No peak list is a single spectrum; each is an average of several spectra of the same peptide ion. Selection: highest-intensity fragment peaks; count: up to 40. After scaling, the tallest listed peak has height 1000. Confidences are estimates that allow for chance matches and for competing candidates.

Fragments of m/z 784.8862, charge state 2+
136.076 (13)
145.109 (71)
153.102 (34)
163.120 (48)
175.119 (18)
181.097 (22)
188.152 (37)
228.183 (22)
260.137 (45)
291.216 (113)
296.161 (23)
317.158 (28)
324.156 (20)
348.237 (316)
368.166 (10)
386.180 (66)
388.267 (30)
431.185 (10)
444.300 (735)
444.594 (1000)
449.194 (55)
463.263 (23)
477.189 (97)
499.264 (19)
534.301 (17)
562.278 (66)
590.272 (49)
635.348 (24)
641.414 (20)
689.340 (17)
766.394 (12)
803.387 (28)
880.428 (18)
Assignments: 145.109: intact tag, 260.137: b1, 291.216: y1, 317.158: b2, 348.237: y2, 449.194: a3, 463.263: y3, 477.189: b3, 534.301: y4, 562.278: a4, 590.272: b4, 635.348: y5, 689.340: b5, 766.394: y6, 803.387: b6, 880.428: y7
ID: [iTRAQ4plex]-N[Deamidated]GC[Carbamidomethyl]IVNMTADGK[iTRAQ4plex]
Chance of being right: 99%
PTMs: an iTRAQ 4-plex tag on the N-terminus, deamidation on N1, carbamidomethylation on C3 and an iTRAQ 4-plex tag on K12
Chemical formula: C58[13C]6H109N17[15N]2O22S2
Share of listed intensity explained: 31%

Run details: Origin (species): Arabidopsis thaliana. Precursors were fragmented using HCD.